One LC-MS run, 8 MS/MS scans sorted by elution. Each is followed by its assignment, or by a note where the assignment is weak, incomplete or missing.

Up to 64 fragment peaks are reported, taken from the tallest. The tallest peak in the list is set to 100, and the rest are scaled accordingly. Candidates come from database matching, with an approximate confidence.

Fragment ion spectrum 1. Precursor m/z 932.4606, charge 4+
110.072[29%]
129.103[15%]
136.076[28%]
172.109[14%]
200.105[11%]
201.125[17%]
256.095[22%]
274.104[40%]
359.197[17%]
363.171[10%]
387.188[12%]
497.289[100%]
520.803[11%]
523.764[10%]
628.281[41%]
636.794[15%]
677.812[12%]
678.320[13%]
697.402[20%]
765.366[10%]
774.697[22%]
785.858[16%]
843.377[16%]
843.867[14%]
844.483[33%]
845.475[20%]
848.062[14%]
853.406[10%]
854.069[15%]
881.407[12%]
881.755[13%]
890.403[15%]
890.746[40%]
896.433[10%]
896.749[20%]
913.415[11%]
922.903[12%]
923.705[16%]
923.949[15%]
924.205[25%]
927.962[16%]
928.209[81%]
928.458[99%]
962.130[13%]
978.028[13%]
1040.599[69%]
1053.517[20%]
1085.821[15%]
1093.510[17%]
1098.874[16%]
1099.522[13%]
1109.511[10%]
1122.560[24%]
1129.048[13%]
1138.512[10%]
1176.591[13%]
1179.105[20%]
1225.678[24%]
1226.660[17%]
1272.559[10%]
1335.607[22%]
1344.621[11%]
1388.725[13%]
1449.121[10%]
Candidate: QAYAHARPDFDVTDDASLVEHYGQPVFTVPGAPR
Probability: 0.90
Precursor mass error: +7.2 ppm
Fragment annotation:
110.072[29%] [immonium H]
129.103[15%] [?]
136.076[28%] [immonium Y]
172.109[14%] [y3 2+]
200.105[11%] [b2]
201.125[17%] [internal VT]
256.095[22%] [internal DAS-H2O]
274.104[40%] [internal DAS]
359.197[17%] [?]
363.171[10%] [b3]
387.188[12%] [internal DASL]
497.289[100%] [y5]
520.803[11%] [y10 2+]
523.764[10%] [?]
628.281[41%] [b11-NH3 2+]
636.794[15%] [b11 2+]
677.812[12%] [b12-NH3 2+]
678.320[13%] [b12-NH3 2+ 13C]
697.402[20%] [y7]
765.366[10%] [?]
774.697[22%] [?]
785.858[16%] [b14-NH3 2+]
843.377[16%] [b15-NH3 2+]
843.867[14%] [?]
844.483[33%] [y8]
845.475[20%] [?]
848.062[14%] [?]
853.406[10%] [?]
854.069[15%] [?]
881.407[12%] [?]
881.755[13%] [?]
890.403[15%] [?]
890.746[40%] [?]
896.433[10%] [b24 3+]
896.749[20%] [?]
913.415[11%] [?]
922.903[12%] [?]
923.705[16%] [?]
923.949[15%] [?]
924.205[25%] [?]
927.962[16%] [parent-H2O 4+]
928.209[81%] [parent-NH3 4+]
928.458[99%] [parent-NH3 4+ 13C]
962.130[13%] [?]
978.028[13%] [?]
1040.599[69%] [y10]
1053.517[20%] [?]
1085.821[15%] [?]
1093.510[17%] [?]
1098.874[16%] [?]
1099.522[13%] [?]
1109.511[10%] [?]
1122.560[24%] [?]
1129.048[13%] [?]
1138.512[10%] [?]
1176.591[13%] [y32 3+]
1179.105[20%] [?]
1225.678[24%] [y12]
1226.660[17%] [?]
1272.559[10%] [?]
1335.607[22%] [b24-NH3 2+]
1344.621[11%] [?]
1388.725[13%] [y13]
1449.121[10%] [?]

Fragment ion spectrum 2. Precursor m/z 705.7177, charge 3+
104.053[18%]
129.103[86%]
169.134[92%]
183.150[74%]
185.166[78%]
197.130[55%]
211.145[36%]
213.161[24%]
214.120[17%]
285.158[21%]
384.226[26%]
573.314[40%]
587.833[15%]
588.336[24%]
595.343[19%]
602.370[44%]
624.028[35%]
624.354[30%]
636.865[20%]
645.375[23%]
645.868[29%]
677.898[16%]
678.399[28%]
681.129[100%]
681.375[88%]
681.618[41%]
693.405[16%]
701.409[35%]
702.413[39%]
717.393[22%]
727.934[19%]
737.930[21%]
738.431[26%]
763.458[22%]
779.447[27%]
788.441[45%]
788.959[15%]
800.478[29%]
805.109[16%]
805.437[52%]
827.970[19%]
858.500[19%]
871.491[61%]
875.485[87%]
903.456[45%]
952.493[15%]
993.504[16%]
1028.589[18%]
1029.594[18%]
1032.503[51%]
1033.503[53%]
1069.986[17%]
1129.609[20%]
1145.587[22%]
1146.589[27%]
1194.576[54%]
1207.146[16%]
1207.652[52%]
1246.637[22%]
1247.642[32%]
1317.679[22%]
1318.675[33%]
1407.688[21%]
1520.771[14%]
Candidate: MDKSEAVAAALDIVKAQAGAR
Probability: 0.90
Precursor mass error: +7.5 ppm
Fragment annotation:
104.053[18%] [immonium M]
129.103[86%] [?]
169.134[92%] [?]
183.150[74%] [?]
185.166[78%] [?]
197.130[55%] [?]
211.145[36%] [?]
213.161[24%] [?]
214.120[17%] [?]
285.158[21%] [?]
384.226[26%] [?]
573.314[40%] [y6]
587.833[15%] [?]
588.336[24%] [?]
595.343[19%] [?]
602.370[44%] [?]
624.028[35%] [?]
624.354[30%] [?]
636.865[20%] [?]
645.375[23%] [?]
645.868[29%] [?]
677.898[16%] [y14 2+]
678.399[28%] [?]
681.129[100%] [?]
681.375[88%] [?]
681.618[41%] [?]
693.405[16%] [?]
701.409[35%] [y7]
702.413[39%] [?]
717.393[22%] [?]
727.934[19%] [?]
737.930[21%] [?]
738.431[26%] [?]
763.458[22%] [?]
779.447[27%] [?]
788.441[45%] [?]
788.959[15%] [?]
800.478[29%] [y8]
805.109[16%] [?]
805.437[52%] [?]
827.970[19%] [?]
858.500[19%] [?]
871.491[61%] [?]
875.485[87%] [?]
903.456[45%] [?]
952.493[15%] [?]
993.504[16%] [?]
1028.589[18%] [y10]
1029.594[18%] [y10 13C]
1032.503[51%] [?]
1033.503[53%] [?]
1069.986[17%] [?]
1129.609[20%] [?]
1145.587[22%] [?]
1146.589[27%] [?]
1194.576[54%] [?]
1207.146[16%] [?]
1207.652[52%] [?]
1246.637[22%] [?]
1247.642[32%] [?]
1317.679[22%] [?]
1318.675[33%] [?]
1407.688[21%] [?]
1520.771[14%] [?]
Probably co-isolated: VPPIPGRELAGVTTLATLEDADGLREK, 4+, precursor 705.39. Ions: b2 197.130, y6 717.393, y8 903.456, y9 1032.503, y10 1145.587, y11 1246.637, y12 1317.679

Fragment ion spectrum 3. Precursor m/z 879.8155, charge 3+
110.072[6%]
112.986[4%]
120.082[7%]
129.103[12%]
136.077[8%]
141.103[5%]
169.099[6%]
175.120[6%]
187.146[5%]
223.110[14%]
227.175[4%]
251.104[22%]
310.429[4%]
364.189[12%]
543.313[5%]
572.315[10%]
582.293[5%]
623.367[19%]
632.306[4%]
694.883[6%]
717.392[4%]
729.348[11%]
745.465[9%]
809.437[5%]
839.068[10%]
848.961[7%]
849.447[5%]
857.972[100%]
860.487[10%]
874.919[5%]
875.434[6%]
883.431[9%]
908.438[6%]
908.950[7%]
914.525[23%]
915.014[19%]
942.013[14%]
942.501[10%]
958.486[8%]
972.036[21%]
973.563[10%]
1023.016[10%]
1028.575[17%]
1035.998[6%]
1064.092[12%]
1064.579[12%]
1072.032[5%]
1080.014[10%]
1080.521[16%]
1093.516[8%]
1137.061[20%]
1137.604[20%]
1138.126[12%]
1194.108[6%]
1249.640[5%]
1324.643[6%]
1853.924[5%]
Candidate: SYIFALDIPSGLDGLHGRPSPVAVR
Probability: 0.90
Precursor mass error: +6.5 ppm
Fragment annotation:
110.072[6%] [immonium H]
112.986[4%] [?]
120.082[7%] [immonium F]
129.103[12%] [?]
136.077[8%] [immonium Y]
141.103[5%] [?]
169.099[6%] [?]
175.120[6%] [y1]
187.146[5%] [?]
223.110[14%] [a2]
227.175[4%] [?]
251.104[22%] [b2]
310.429[4%] [?]
364.189[12%] [b3]
543.313[5%] [?]
572.315[10%] [?]
582.293[5%] [b5]
623.367[19%] [y12 2+]
632.306[4%] [?]
694.883[6%] [?]
717.392[4%] [?]
729.348[11%] [?]
745.465[9%] [?]
809.437[5%] [y16 2+]
839.068[10%] [?]
848.961[7%] [y17-H2O 2+]
849.447[5%] [y17-NH3 2+]
857.972[100%] [y17 2+]
860.487[10%] [?]
874.919[5%] [?]
875.434[6%] [?]
883.431[9%] [?]
908.438[6%] [?]
908.950[7%] [?]
914.525[23%] [y18 2+]
915.014[19%] [?]
942.013[14%] [?]
942.501[10%] [?]
958.486[8%] [?]
972.036[21%] [y19 2+]
973.563[10%] [?]
1023.016[10%] [?]
1028.575[17%] [y20 2+]
1035.998[6%] [?]
1064.092[12%] [y21 2+]
1064.579[12%] [?]
1072.032[5%] [?]
1080.014[10%] [?]
1080.521[16%] [?]
1093.516[8%] [?]
1137.061[20%] [?]
1137.604[20%] [?]
1138.126[12%] [b22-H2O 2+]
1194.108[6%] [?]
1249.640[5%] [?]
1324.643[6%] [?]
1853.924[5%] [?]

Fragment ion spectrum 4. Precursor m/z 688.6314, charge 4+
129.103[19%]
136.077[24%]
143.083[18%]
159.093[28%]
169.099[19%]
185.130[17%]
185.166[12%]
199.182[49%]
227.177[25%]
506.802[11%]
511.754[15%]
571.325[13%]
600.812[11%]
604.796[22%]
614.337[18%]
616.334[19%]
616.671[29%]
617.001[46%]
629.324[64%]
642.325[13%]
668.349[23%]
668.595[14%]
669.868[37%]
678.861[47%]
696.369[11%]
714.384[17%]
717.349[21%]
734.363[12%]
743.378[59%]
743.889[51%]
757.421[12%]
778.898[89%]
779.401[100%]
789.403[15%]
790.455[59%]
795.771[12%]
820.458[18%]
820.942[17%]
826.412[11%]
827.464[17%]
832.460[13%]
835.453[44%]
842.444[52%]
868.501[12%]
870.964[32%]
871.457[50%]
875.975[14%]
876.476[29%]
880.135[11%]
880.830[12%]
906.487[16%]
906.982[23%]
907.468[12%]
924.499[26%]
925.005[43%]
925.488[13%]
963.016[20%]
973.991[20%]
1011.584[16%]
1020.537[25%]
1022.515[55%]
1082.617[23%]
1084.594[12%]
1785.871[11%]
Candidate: ILAATNKDLAALAEVGAFRPDLYYR
Probability: 0.99
Precursor mass error: +7.6 ppm
Fragment annotation:
129.103[19%] [?]
136.077[24%] [immonium Y]
143.083[18%] [internal AA]
159.093[28%] [?]
169.099[19%] [?]
185.130[17%] [internal LA]
185.166[12%] [?]
199.182[49%] [a2]
227.177[25%] [b2]
506.802[11%] [?]
511.754[15%] [?]
571.325[13%] [?]
600.812[11%] [y9 2+]
604.796[22%] [?]
614.337[18%] [y4]
616.334[19%] [?]
616.671[29%] [?]
617.001[46%] [?]
629.324[64%] [y10 2+]
642.325[13%] [?]
668.349[23%] [?]
668.595[14%] [?]
669.868[37%] [?]
678.861[47%] [y11 2+]
696.369[11%] [?]
714.384[17%] [?]
717.349[21%] [?]
734.363[12%] [y12-H2O 2+]
743.378[59%] [y12 2+]
743.889[51%] [?]
757.421[12%] [?]
778.898[89%] [y13 2+]
779.401[100%] [y13 2+ 13C]
789.403[15%] [?]
790.455[59%] [?]
795.771[12%] [?]
820.458[18%] [?]
820.942[17%] [?]
826.412[11%] [y6]
827.464[17%] [b8]
832.460[13%] [?]
835.453[44%] [y14 2+]
842.444[52%] [y23 3+]
868.501[12%] [?]
870.964[32%] [y15 2+]
871.457[50%] [?]
875.975[14%] [?]
876.476[29%] [b18-H2O 2+]
880.135[11%] [y24 3+]
880.830[12%] [?]
906.487[16%] [y16 2+]
906.982[23%] [y16 2+ 13C]
907.468[12%] [?]
924.499[26%] [?]
925.005[43%] [?]
925.488[13%] [?]
963.016[20%] [y17 2+]
973.991[20%] [?]
1011.584[16%] [b10]
1020.537[25%] [y18 2+]
1022.515[55%] [?]
1082.617[23%] [b11]
1084.594[12%] [y19 2+]
1785.871[11%] [?]

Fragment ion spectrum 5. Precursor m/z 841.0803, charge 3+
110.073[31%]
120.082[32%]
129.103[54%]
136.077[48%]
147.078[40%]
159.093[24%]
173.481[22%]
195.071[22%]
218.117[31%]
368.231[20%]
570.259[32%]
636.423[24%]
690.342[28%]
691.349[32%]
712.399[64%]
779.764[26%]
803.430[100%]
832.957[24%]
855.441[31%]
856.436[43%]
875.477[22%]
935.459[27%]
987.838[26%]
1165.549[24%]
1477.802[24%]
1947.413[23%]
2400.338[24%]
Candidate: HGAPPVMIPTGDGAAYMPSWGPLAQ
Probability: 0.60
Fragment annotation:
110.073[31%] [immonium H]
120.082[32%] [?]
129.103[54%] [?]
136.077[48%] [immonium Y]
147.078[40%] [y1]
159.093[24%] [immonium W]
173.481[22%] [?]
195.071[22%] [?]
218.117[31%] [y2]
368.231[20%] [?]
570.259[32%] [?]
636.423[24%] [?]
690.342[28%] [b7]
691.349[32%] [?]
712.399[64%] [?]
779.764[26%] [?]
803.430[100%] [b8]
832.957[24%] [?]
855.441[31%] [y8]
856.436[43%] [?]
875.477[22%] [?]
935.459[27%] [?]
987.838[26%] [?]
1165.549[24%] [?]
1477.802[24%] [?]
1947.413[23%] [?]
2400.338[24%] [?]

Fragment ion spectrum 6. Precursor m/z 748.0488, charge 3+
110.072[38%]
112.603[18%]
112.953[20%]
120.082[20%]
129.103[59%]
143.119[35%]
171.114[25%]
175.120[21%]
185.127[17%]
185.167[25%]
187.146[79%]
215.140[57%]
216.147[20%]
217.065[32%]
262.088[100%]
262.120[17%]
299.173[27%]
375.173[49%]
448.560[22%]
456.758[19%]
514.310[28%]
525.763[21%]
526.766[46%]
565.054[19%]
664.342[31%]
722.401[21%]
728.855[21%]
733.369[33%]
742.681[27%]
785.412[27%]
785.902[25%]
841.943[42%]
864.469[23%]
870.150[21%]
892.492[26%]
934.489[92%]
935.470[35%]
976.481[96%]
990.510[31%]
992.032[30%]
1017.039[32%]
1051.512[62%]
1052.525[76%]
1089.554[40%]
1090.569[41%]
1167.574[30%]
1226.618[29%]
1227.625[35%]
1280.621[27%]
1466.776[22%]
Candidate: M(+15.99)NIGQILETHLGWAGMELGR
Probability: 0.99
Precursor mass error: +9.4 ppm
Fragment annotation:
110.072[38%] [immonium H]
112.603[18%] [?]
112.953[20%] [?]
120.082[20%] [?]
129.103[59%] [?]
143.119[35%] [?]
171.114[25%] [?]
175.120[21%] [y1]
185.127[17%] [?]
185.167[25%] [?]
187.146[79%] [?]
215.140[57%] [?]
216.147[20%] [?]
217.065[32%] [?]
262.088[100%] [b2]
262.120[17%] [?]
299.173[27%] [internal IGQ]
375.173[49%] [b3]
448.560[22%] [?]
456.758[19%] [?]
514.310[28%] [?]
525.763[21%] [?]
526.766[46%] [?]
565.054[19%] [?]
664.342[31%] [y12 2+]
722.401[21%] [?]
728.855[21%] [y13 2+]
733.369[33%] [y7]
742.681[27%] [?]
785.412[27%] [y14 2+]
785.902[25%] [?]
841.943[42%] [y15 2+]
864.469[23%] [?]
870.150[21%] [?]
892.492[26%] [?]
934.489[92%] [y17 2+]
935.470[35%] [?]
976.481[96%] [y9]
990.510[31%] [?]
992.032[30%] [?]
1017.039[32%] [?]
1051.512[62%] [?]
1052.525[76%] [?]
1089.554[40%] [y10]
1090.569[41%] [?]
1167.574[30%] [?]
1226.618[29%] [y11]
1227.625[35%] [y11 13C]
1280.621[27%] [?]
1466.776[22%] [?]

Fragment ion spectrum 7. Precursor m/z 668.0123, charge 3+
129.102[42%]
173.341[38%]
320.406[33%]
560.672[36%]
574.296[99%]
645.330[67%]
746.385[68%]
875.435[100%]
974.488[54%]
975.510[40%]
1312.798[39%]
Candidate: SGDALGEIVSVVETAGDQVR
Probability: 0.90
Precursor mass error: +6.8 ppm
Fragment annotation:
129.102[42%] [?]
173.341[38%] [?]
320.406[33%] [?]
560.672[36%] [?]
574.296[99%] [y5]
645.330[67%] [y6]
746.385[68%] [y7]
875.435[100%] [y8]
974.488[54%] [y9]
975.510[40%] [?]
1312.798[39%] [?]

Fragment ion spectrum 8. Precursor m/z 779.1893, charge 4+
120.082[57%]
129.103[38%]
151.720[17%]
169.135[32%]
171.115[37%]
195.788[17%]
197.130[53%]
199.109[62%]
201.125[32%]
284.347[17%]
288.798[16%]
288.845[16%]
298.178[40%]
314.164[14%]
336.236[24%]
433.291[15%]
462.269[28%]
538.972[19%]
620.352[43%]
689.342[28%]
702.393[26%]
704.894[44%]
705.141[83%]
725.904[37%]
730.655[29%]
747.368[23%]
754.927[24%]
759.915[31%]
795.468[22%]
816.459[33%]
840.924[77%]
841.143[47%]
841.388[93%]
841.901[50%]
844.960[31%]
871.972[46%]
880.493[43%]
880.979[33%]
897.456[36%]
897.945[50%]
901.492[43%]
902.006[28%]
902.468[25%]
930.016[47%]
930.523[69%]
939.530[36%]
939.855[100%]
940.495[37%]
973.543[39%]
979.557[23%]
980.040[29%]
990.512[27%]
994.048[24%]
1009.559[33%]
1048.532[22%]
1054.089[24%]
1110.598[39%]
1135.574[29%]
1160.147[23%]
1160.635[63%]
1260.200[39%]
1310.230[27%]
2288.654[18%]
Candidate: VPTPTVSLVDFVVQLDKATTTDDLRAALK
Probability: 0.90
Precursor mass error: +8.4 ppm
Fragment annotation:
120.082[57%] [immonium F]
129.103[38%] [y1-H2O]
151.720[17%] [?]
169.135[32%] [a2]
171.115[37%] [?]
195.788[17%] [?]
197.130[53%] [b2]
199.109[62%] [?]
201.125[32%] [?]
284.347[17%] [?]
288.798[16%] [?]
288.845[16%] [?]
298.178[40%] [b3]
314.164[14%] [?]
336.236[24%] [y6 2+]
433.291[15%] [?]
462.269[28%] [?]
538.972[19%] [?]
620.352[43%] [y17 3+]
689.342[28%] [?]
702.393[26%] [y13 2+]
704.894[44%] [y26 4+]
705.141[83%] [y26 4+ 13C]
725.904[37%] [?]
730.655[29%] [?]
747.368[23%] [?]
754.927[24%] [?]
759.915[31%] [y14 2+]
795.468[22%] [b8]
816.459[33%] [y15 2+]
840.924[77%] [?]
841.143[47%] [?]
841.388[93%] [?]
841.901[50%] [?]
844.960[31%] [?]
871.972[46%] [y16-NH3 2+]
880.493[43%] [y16 2+]
880.979[33%] [?]
897.456[36%] [?]
897.945[50%] [?]
901.492[43%] [?]
902.006[28%] [?]
902.468[25%] [?]
930.016[47%] [y17 2+]
930.523[69%] [y17 2+ 13C]
939.530[36%] [y26 3+]
939.855[100%] [?]
940.495[37%] [?]
973.543[39%] [?]
979.557[23%] [y18 2+]
980.040[29%] [?]
990.512[27%] [?]
994.048[24%] [?]
1009.559[33%] [b10]
1048.532[22%] [?]
1054.089[24%] [?]
1110.598[39%] [y20 2+]
1135.574[29%] [?]
1160.147[23%] [y21 2+]
1160.635[63%] [?]
1260.200[39%] [y23 2+]
1310.230[27%] [?]
2288.654[18%] [?]

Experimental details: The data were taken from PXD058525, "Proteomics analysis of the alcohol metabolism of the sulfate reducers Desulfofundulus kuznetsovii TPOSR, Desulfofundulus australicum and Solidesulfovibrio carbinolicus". Recorded for this sample: material: cells; genotype: wild type; treatment: electron donor: ethanol; dose: 20 mM; medium: sulfate basal medium with cobalt and vitamin B12; time: mid-exponential phase. Protease used: trypsin. These are HCD spectra acquired on Orbitrap Exploris 480.